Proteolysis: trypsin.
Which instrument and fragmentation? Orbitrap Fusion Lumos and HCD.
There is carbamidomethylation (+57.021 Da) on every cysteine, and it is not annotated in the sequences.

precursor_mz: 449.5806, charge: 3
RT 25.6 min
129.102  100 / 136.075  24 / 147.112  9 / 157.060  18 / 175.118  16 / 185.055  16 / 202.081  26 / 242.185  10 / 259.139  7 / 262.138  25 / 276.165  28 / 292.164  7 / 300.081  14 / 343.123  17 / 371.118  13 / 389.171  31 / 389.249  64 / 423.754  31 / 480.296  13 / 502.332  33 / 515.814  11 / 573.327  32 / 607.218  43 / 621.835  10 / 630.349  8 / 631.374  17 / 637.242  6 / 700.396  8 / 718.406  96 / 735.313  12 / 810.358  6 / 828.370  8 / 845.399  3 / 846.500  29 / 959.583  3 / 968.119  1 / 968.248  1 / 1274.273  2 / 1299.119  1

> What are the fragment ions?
{"y1": 175.118, "b2-NH3": 185.055, "b2": 202.081, "internal LK": 242.185, "y2-NH3": 259.139, "y2": 276.165, "b3-NH3": 300.081, "b4-NH3": 371.118, "y3": 389.249, "y7++": 423.754, "y8++": 480.296, "y9++": 515.814, "y10++": 573.327, "y11-NH3++": 621.835, "y11++": 630.349, "y6-H2O": 700.396, "y6": 718.406, "y7": 846.500, "y8": 959.583}

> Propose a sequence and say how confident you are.
SNDALKTEVLTR
Confidence: near certain